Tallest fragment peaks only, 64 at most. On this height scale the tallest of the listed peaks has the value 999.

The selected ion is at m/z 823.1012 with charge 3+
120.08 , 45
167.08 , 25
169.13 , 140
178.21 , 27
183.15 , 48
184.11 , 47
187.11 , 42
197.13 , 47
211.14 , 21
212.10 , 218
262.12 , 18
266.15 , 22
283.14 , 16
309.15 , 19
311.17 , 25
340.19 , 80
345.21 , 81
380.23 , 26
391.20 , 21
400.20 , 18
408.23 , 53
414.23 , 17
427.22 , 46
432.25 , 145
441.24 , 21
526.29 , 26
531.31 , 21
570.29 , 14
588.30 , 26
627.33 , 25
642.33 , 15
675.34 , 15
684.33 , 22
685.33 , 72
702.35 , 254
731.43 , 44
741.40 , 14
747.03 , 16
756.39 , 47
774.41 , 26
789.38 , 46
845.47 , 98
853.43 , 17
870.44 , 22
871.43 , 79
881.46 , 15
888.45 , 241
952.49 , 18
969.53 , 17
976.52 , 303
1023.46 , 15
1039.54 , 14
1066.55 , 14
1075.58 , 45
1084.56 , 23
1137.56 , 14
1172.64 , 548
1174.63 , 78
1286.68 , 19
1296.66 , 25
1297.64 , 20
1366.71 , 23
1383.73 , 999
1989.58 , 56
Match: VSPIETFNPVPNPVMNSLVSPTK - 99%
Chemical formula: C111H179N27O34S
Error: -0.4 ppm
Bonds covered: 15 of 22
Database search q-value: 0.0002
Neutral mass: 2466.282 Da
Identified fragments:
y3 345.21
y4 432.25
y5 531.31
y7 731.43
y8 845.47
y9 976.52
y10 1075.58
y11 1172.64
y12 1286.68
y13 1383.73
b2 187.11
b5 526.29
b6 627.33
b7 774.41
b8 888.45
b10 1084.56
y4-H2O 414.23
y13-NH3 1366.71
b3-H2O 266.15
b7-H2O 756.39
b8-H2O 870.44
b10-H2O 1066.55
int PV-CO 169.13
int PI-CO 183.15
int NP-CO 184.11
int PV 197.13
int PI 211.14
int NP 212.10
int FN 262.12
int PNP 309.15
int NPV 311.17
int PIE 340.19
int NPVP 408.23
int SPIE 427.22
int PIET 441.24
int PIETF 588.30
int PVMNSL 642.33
int PIETFN 702.35
immonium F 120.08

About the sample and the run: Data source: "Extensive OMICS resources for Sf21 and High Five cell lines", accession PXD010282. Species in the dataset: Spodoptera frugiperda and Trichoplusia ni. Sample details: strain: High Five; material: cells; extract: tryptic peptides, high pH reversed-phase prefractionated; method: MaxQuant Andromeda peak list, HCD FTMS. Protease used: trypsin. The software merged each recognised isotope cluster into one peak at charge 1.